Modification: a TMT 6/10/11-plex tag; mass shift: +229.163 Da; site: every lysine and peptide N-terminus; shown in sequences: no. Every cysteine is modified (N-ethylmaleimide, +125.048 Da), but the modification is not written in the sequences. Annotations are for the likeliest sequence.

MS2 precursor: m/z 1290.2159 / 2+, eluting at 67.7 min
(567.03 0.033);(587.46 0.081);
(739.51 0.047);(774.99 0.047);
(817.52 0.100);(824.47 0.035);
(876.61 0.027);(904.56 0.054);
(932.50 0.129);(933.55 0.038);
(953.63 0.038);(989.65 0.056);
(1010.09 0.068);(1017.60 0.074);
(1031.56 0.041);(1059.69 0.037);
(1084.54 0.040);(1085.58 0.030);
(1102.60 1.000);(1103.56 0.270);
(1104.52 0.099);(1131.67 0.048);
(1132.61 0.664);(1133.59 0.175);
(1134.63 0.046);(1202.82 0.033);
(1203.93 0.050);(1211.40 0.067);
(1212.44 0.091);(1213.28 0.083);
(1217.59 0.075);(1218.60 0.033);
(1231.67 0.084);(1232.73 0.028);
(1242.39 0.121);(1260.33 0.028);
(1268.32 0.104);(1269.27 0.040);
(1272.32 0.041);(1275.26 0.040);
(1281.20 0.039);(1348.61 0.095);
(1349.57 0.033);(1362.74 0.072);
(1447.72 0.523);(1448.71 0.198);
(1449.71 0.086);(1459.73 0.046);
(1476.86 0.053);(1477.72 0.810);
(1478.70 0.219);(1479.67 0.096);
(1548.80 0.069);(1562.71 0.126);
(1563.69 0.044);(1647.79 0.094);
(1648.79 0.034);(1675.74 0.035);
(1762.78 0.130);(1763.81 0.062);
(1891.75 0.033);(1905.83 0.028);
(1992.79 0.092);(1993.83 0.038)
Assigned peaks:
y9	932.50
y10	1031.56
y11	1102.60
y12	1217.59
y13	1348.61
y14	1447.72
y15	1562.71
y16	1675.74
y17	1762.78
y18	1891.75
y19	1992.79
b1	587.46
b3	817.52
b4	904.56
b5	1017.60
b6	1132.61
b7	1231.67
b8	1362.74
b9	1477.72
b10	1548.80
b11	1647.79
b14	1905.83
y11-H2O	1084.54
b9-H2O	1459.73
a4	876.61
a5	989.65
precursor-H2O^2	1281.20
y9 isotope	933.55
y11 isotope	1103.56
b6 isotope	1133.59
y12 isotope	1218.60
b7 isotope	1232.73
y13 isotope	1349.57
y14 isotope	1448.71
b9 isotope	1478.70
y15 isotope	1563.69
b11 isotope	1648.79
y17 isotope	1763.81
y19 isotope	1993.83
Proposed sequence: KTESIDVMDAVGSNIVVSTR - 99%
Modified residues: only the fixed ones
Molecular formula: C104[13C]8H193N27[15N]2O37S
Calculated mass: 2578.4042 Da
Mass error: +5.1 ppm
Explained intensity: 80%
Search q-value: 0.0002
Taxon: Mus musculus
Measured neutral mass: 2578.417 Da
Order taken from the database: G12-N14, I15-R20

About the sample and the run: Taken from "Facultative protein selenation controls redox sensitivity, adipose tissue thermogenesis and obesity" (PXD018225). The sample comes from Mus musculus. The proteins underwent trypsin digestion. Acquired on LTQ Orbitrap Velos with CID. Expect fragment mass errors of up to 0.5 m/z.